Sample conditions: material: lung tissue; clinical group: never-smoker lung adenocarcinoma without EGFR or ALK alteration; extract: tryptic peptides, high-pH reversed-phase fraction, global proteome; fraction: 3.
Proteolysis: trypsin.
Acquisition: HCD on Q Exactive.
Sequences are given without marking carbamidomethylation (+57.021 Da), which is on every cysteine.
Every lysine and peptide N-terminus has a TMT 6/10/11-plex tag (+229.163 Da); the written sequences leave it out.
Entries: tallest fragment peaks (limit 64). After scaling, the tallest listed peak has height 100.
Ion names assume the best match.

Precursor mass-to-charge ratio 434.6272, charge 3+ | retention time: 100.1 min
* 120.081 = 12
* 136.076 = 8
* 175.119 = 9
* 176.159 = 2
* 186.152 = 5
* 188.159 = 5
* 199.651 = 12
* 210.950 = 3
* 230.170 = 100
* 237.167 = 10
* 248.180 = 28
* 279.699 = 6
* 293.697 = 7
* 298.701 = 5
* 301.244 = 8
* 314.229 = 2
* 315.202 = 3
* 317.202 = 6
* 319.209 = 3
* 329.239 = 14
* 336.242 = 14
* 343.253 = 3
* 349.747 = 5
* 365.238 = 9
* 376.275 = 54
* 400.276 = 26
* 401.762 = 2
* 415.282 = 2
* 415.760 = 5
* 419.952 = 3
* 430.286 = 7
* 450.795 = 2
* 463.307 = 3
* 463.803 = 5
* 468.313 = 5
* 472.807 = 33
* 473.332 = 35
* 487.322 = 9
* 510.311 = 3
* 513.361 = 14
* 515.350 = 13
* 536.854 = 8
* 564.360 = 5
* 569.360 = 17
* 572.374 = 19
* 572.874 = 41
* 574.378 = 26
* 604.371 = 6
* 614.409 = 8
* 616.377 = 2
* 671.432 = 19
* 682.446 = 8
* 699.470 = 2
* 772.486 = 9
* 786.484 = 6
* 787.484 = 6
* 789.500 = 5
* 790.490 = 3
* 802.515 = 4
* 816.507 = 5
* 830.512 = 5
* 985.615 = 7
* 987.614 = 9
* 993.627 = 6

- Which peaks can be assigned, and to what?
  whole tag	230.170
a1	301.244
b1	329.239
y1	376.275
b2	400.276
b7²⁺	463.803
y7²⁺	487.322
b3	513.361
y2-NH3	515.350
b4	614.409
b5	671.432
y5-NH3	772.486

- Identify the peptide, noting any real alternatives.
  VALTGVRK - 99%